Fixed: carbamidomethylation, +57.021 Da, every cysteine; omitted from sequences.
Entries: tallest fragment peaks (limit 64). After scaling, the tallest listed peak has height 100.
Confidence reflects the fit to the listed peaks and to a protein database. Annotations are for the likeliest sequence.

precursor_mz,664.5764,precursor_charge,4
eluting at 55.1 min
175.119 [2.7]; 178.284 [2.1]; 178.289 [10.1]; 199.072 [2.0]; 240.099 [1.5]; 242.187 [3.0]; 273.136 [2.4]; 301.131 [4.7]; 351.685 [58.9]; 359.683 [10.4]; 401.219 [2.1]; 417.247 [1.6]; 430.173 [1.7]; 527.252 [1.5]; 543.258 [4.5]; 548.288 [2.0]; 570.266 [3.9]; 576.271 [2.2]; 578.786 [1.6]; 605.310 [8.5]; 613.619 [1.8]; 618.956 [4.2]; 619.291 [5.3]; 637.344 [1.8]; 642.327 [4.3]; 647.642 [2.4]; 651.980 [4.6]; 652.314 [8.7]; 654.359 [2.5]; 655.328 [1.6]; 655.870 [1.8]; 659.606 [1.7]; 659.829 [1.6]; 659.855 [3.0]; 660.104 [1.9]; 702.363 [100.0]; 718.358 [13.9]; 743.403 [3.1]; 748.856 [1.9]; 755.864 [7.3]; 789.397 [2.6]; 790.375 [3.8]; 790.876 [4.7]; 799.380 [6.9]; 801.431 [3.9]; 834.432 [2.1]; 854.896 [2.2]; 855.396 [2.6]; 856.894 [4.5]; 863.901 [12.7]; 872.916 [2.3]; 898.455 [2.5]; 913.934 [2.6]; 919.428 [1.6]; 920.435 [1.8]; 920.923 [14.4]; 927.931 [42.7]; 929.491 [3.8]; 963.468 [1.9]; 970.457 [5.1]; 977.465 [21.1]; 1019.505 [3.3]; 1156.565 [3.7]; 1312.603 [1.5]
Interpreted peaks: none made
Match: no confident match
Observed mass: 2654.276 Da

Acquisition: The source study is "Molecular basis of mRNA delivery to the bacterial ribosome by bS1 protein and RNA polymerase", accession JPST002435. The biological material was derived from Escherichia coli. Sample details: fraction: peptide SEC fraction 7. Enzyme: trypsin. The peptide ions were fragmented by HCD; the mass spectrometer was Orbitrap Fusion Lumos.